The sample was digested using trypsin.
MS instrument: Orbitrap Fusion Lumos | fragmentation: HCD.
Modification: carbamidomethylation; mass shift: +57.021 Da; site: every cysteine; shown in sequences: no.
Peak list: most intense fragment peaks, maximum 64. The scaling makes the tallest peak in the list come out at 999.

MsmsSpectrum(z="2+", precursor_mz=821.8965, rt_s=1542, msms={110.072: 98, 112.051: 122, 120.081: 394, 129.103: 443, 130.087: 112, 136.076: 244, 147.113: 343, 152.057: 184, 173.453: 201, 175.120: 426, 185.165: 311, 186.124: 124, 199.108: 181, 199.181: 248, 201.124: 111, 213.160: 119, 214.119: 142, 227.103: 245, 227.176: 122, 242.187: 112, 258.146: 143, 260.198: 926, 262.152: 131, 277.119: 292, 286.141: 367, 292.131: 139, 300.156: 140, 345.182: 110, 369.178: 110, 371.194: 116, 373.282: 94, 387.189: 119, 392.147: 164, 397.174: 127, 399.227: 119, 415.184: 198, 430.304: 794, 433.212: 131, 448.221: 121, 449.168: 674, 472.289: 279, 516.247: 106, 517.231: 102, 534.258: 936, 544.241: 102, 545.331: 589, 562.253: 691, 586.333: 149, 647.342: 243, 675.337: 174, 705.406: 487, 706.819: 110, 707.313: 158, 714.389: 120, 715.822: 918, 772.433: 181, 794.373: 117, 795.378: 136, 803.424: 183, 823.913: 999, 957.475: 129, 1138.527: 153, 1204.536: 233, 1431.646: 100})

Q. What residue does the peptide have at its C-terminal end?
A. That is arginine (R).

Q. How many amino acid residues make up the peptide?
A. 14 residues long.

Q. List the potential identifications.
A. LVPESCNEQNPLSR
Confidence: 99%

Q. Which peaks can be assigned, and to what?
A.
y1 175.12
a2 185.17
b2 213.16
y2 262.15
y4 472.29
y5 586.33
y12-H2O++ 706.82
y12-NH3++ 707.31
y6 714.39
y12++ 715.82
y8 957.48
y10 1204.54